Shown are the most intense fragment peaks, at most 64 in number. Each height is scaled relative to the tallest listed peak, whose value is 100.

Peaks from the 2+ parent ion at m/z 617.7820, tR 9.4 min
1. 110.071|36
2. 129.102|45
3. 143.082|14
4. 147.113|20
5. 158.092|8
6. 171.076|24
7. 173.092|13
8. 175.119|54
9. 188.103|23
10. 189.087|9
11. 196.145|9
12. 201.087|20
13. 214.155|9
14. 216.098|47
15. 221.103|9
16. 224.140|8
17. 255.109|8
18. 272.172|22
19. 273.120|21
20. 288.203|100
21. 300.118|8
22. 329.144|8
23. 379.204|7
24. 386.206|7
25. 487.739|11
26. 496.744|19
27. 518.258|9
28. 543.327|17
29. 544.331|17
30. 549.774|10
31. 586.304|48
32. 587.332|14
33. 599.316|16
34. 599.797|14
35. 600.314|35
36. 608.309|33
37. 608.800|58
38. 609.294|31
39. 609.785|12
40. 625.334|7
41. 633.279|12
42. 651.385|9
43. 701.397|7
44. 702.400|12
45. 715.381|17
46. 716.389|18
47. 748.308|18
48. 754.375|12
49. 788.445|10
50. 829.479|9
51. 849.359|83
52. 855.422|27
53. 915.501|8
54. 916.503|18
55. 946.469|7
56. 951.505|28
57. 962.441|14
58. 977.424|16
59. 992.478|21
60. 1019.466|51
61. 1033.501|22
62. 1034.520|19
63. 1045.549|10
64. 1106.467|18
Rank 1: NTGITDDEVDR (secure)
PTMs: none
Chemical formula: C48H79N15O23
Precursor mass error: +1.7 ppm
Intensity explained: 26%
Bonds covered: 7 of 10
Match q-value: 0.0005
Fragment ions: 175.119 = y1, 518.258 = y4, 633.279 = y5, 748.308 = y6, 849.359 = y7, 962.441 = y8, 1019.466 = y9, 216.098 = b2, 273.120 = b3, 386.206 = b4, 158.092 = y1-NH3, 255.109 = b3-H2O, 188.103 = a2

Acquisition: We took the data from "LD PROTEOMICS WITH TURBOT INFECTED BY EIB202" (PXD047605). This sample is of Scophthalmus maximus origin. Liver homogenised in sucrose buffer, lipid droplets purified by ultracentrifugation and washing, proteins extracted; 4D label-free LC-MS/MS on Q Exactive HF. The sample: material: liver lipid droplets; time: 48 hours post-injection; treatment: PBS injection (control). Protease: trypsin. Mass spectrometer: Q Exactive HF. Fragmentation method: HCD.